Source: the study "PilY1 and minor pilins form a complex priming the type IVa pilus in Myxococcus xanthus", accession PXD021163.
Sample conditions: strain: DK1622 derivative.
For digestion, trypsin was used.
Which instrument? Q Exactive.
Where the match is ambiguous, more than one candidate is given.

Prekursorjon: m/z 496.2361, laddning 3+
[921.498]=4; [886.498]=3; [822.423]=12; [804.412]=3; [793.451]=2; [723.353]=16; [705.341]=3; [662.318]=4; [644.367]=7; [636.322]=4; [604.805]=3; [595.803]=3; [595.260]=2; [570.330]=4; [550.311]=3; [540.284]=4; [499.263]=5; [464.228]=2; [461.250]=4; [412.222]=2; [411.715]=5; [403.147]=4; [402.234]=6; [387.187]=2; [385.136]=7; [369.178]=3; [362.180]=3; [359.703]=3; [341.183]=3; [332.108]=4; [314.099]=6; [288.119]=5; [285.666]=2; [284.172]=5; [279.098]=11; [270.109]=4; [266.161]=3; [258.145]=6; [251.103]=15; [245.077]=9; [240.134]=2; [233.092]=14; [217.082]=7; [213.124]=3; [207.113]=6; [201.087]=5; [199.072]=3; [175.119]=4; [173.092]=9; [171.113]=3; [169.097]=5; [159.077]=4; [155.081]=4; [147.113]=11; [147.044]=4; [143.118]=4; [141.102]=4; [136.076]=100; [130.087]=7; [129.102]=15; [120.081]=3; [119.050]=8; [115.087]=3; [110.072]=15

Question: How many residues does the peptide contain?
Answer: It has 13 residues.

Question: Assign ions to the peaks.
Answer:
110.072  H immonium
129.102  y1-H2O
130.087  y1-NH3
136.076  Y immonium
143.118  internal AV-CO
147.113  y1
159.077  internal SA
171.113  internal AV
199.072  internal ES-H2O
217.082  internal ES
240.134  internal SAV-H2O
245.077  internal DE
251.103  a2
258.145  internal SAV
266.161  y2-H2O
270.109  internal ESA-H2O
279.098  b2
284.172  y2
288.119  internal ESA
314.099  internal DES-H2O
332.108  internal DES
362.180  y6^2
387.187  internal ESAV
403.147  internal DESA
411.715  y7^2
461.250  y8^2
499.263  y4
540.284  y10^2
595.803  y11-H2O^2
604.805  y11^2
636.322  y5
662.318  y12^2
705.341  y6-H2O
723.353  y6
804.412  y7-H2O
822.423  y7
921.498  y8

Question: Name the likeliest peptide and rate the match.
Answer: YDESAVVSHSQHK
Match probability: 0.99

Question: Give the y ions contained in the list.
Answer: y1, y2, y4, y5, y6, y7, y8, y10, y11 and y12.

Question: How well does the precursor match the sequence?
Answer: The calculated m/z is 496.2355, so the error is +1.1 ppm.

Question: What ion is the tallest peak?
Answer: The peak at m/z 136.076 is assigned to Y immonium, which represents the immonium ion of tyrosine.

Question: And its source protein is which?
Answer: Thymidine kinase (tdk, Q1D297), residues 51 to 63.